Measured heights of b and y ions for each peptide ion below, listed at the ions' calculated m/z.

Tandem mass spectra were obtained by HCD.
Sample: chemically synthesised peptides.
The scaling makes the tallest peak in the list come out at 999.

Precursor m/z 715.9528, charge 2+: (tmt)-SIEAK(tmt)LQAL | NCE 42
132.10 (60) [y1]
203.14 (20) [y2]
317.20 (999) [b1]
430.29 (480) [b2]
494.32 (749) [b5^2]
550.86 (440) [b6^2]
559.33 (869) [b3]
614.89 (649) [b7^2]
630.37 (559) [b4]
650.41 (130) [b8^2]
801.54 (170) [y5]
872.58 (190) [y6]
987.62 (40) [b5]
1001.62 (120) [y7]
1100.71 (30) [b6]
1114.70 (100) [y8]

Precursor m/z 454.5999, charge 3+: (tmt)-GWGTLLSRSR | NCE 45
175.12 (819) [y1]
262.15 (310) [y2]
287.19 (569) [b1]
309.69 (40) [y5^2]
366.23 (40) [y6^2]
473.27 (450) [b2]
505.28 (90) [y4]
530.29 (999) [b3]
538.30 (40) [y9^2]
618.37 (70) [y5]
631.34 (539) [b4]
731.45 (30) [y6]
744.42 (90) [b5]
889.52 (60) [y8]

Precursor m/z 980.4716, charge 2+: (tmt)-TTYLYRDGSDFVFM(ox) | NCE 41
166.05 (270) [y1]
313.12 (150) [y2]
331.22 (240) [b1]
432.27 (200) [b2]
571.81 (579) [b7^2]
595.33 (370) [b3]
643.83 (40) [b9^2]
701.35 (999) [b10^2]
708.41 (500) [b4]
774.88 (90) [b11^2]
824.41 (70) [b12^2]
871.48 (180) [b5]
1142.60 (60) [b7]
1401.68 (70) [b10]

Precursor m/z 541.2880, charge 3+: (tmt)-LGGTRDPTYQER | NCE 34
175.12 (320) [y1]
304.16 (30) [y2]
343.25 (50) [b1]
357.73 (130) [b5^2]
397.20 (70) [y6^2]
400.28 (20) [b2]
415.24 (999) [b6^2]
432.22 (40) [y3]
457.30 (40) [b3]
514.29 (90) [b8^2]
558.34 (50) [b4]
595.28 (60) [y4]
595.82 (70) [b9^2]
640.30 (40) [y11^2]
659.85 (70) [b10^2]
696.33 (40) [y5]
724.37 (80) [b11^2]
793.38 (300) [y6]
908.41 (20) [y7]

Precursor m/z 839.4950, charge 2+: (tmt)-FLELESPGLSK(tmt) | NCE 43
365.74 (10) [y5^2]
376.28 (350) [y1]
377.24 (999) [b1]
463.31 (410) [y2]
490.32 (440) [b2]
576.39 (90) [y3]
619.37 (849) [b3]
633.41 (90) [y4]
730.47 (529) [y5]
732.45 (240) [b4]
817.50 (210) [y6]
861.49 (300) [b5]
946.54 (60) [y7]
948.52 (130) [b6]
1059.62 (50) [y8]
1102.60 (30) [b8]
1188.67 (30) [y9]
1215.68 (20) [b9]
1301.75 (20) [y10]

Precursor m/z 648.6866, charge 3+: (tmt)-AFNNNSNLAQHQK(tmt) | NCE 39
301.21 (270) [b1]
321.20 (430) [y3^2]
376.28 (779) [y1]
385.23 (20) [y4^2]
420.75 (70) [y5^2]
448.28 (240) [b2]
477.29 (40) [y6^2]
504.33 (999) [y2]
562.32 (290) [b3]
577.83 (20) [y8^2]
641.39 (599) [y3]
676.36 (330) [b4]
720.86 (20) [b11^2]
769.45 (160) [y4]
790.40 (190) [b5]
840.49 (220) [y5]
877.44 (170) [b6]
953.57 (40) [y6]
991.48 (430) [b7]
1067.62 (20) [y7]
1104.56 (110) [b8]
1154.65 (10) [y8]
1175.60 (120) [b9]
1303.66 (50) [b10]

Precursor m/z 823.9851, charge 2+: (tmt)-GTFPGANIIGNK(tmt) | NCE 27
287.19 (80) [b1]
376.28 (280) [y1]
388.24 (300) [b2]
490.32 (170) [y2]
535.31 (999) [b3]
547.34 (519) [y3]
556.83 (150) [y9^2]
630.37 (110) [y10^2]
660.42 (310) [y4]
760.42 (120) [b6]
773.51 (140) [y5]
874.46 (130) [b7]
887.55 (160) [y6]
987.55 (160) [b8]
1015.61 (80) [y8]
1100.63 (260) [b9]
1112.66 (869) [y9]
1157.65 (50) [b10]
1259.73 (90) [y10]

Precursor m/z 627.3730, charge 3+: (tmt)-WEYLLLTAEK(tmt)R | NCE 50
175.12 (410) [y1]
266.69 (100) [y2^2]
416.25 (280) [b1]
417.26 (80) [y5^2]
530.34 (20) [y7^2]
532.38 (140) [y2]
545.29 (999) [b2]
708.36 (759) [b3]
732.46 (40) [y4]
821.44 (350) [b4]
833.50 (60) [y5]
934.52 (80) [b5]
946.59 (50) [y6]
1059.67 (60) [y7]
1172.76 (30) [y8]

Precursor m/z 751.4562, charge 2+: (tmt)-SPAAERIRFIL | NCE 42
132.10 (50) [y1]
245.19 (40) [y2]
317.20 (999) [b1]
409.27 (20) [y6^2]
414.26 (30) [b2]
421.24 (120) [b6^2]
485.29 (220) [b3]
509.31 (30) [y8^2]
548.36 (170) [y4]
555.83 (220) [b8^2]
556.33 (420) [b4]
593.36 (190) [y10^2]
629.37 (110) [b9^2]
661.44 (150) [y5]
685.37 (250) [b5]
685.91 (140) [b10^2]
817.54 (130) [y6]
841.47 (40) [b6]
954.56 (40) [b7]
1017.62 (40) [y8]
1185.71 (220) [y10]

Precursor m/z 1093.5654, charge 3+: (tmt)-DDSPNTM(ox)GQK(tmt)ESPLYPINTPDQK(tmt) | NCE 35
345.20 (210) [b1]
358.71 (50) [y4^2]
376.28 (260) [y1]
460.22 (809) [b2]
504.33 (989) [y2]
547.26 (270) [b3]
571.32 (60) [y8^2]
619.36 (70) [y3]
652.86 (60) [y9^2]
716.41 (969) [y4]
758.35 (70) [b5]
817.46 (240) [y5]
839.41 (100) [b11^2]
859.40 (90) [b6]
882.93 (180) [b12^2]
931.50 (340) [y6]
988.00 (190) [b14^2]
1044.59 (100) [y7]
1069.53 (190) [b15^2]
1137.13 (70) [y16^2]
1141.64 (999) [y8]
1304.70 (210) [y9]
1514.84 (110) [y11]
1601.87 (60) [y12]

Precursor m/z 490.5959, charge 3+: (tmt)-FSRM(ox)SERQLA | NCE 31
203.14 (302) [y2]
310.69 (999) [b3^2]
331.20 (75) [y3]
377.24 (207) [b1]
384.21 (151) [b4^2]
427.72 (75) [b5^2]
464.27 (434) [b2]
487.30 (471) [y4]
492.24 (377) [b6^2]
547.27 (75) [y9^2]
570.30 (584) [b7^2]
616.34 (528) [y5]
703.37 (415) [y6]
850.41 (113) [y7]